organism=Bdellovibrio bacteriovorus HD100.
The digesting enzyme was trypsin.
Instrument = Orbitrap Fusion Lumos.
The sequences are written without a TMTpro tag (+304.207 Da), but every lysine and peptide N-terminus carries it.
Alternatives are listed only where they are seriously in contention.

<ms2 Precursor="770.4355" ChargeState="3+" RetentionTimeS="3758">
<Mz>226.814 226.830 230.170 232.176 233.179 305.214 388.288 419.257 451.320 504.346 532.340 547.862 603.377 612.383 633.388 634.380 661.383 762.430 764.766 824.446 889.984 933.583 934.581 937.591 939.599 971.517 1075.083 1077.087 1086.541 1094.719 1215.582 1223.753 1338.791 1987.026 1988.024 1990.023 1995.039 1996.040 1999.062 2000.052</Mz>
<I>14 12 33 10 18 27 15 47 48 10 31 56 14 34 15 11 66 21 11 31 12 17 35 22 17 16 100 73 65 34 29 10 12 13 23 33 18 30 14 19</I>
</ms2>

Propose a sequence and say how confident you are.
  NLEYFDEPNKK: very strong, 99%

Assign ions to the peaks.
tag ion 305.21
b1 419.26
y1 451.32
a2 504.35
b2 532.34
y4(2+) 547.86
y5-H2O(2+) 603.38
y5(2+) 612.38
a3 633.39
b3 661.38
prec-NH3(3+) 764.77
b4 824.45
b5 971.52
b6 1086.54
y4 1094.72
b7 1215.58
y5 1223.75
y6 1338.79

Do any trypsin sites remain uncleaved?
1 skipped, after K10.

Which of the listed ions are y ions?
y1, y4, y5 and y6.